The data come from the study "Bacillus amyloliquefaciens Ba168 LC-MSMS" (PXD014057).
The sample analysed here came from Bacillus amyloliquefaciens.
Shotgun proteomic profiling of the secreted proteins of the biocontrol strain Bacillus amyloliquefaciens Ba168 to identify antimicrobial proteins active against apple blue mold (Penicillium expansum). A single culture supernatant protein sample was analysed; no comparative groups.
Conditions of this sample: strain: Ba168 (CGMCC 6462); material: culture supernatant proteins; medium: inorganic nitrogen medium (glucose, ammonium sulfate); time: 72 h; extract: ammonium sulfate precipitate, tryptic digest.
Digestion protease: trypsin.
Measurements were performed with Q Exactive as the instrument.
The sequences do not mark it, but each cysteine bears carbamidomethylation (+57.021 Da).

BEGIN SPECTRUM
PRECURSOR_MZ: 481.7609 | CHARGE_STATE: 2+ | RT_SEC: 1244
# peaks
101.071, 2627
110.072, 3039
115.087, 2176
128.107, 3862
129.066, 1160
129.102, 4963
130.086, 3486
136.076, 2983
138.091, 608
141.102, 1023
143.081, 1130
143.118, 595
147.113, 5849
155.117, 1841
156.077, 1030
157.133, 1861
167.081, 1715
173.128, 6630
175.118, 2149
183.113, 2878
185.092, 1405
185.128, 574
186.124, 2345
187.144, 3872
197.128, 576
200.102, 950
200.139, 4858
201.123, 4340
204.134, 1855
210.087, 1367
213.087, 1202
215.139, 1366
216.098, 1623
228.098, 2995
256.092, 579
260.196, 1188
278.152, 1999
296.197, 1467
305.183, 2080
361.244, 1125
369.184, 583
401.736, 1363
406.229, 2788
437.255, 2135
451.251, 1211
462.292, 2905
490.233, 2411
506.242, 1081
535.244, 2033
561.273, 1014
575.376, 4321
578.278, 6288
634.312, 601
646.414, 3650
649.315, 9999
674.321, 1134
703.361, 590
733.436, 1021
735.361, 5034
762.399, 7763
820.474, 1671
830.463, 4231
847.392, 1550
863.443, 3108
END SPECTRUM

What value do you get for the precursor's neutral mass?
961.507 Da = 2 × (m/z − 1.00728).

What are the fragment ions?
mz,ion
147.113,y1 +K
204.134,y2 +G
305.183,y3 +T
406.229,y4 +T
578.278,y6 +GD
649.315,y7 +A
762.399,y8 +L
863.443,y9 +T
201.123,b2 +VT
129.102,y1-H2O
130.086,y1-NH3
186.124,y2-H2O
183.113,b2-H2O
296.197,b3-H2O
173.128,a2

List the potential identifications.
- VTLAGDTTGK [0.99]
Probably mixed in: AASSALTTIK/2 at m/z 481.78, with b2 143.081, y2 260.196, y3 361.244, y4 462.292, y5 575.376, y6 646.414, b8 703.361, y8 820.474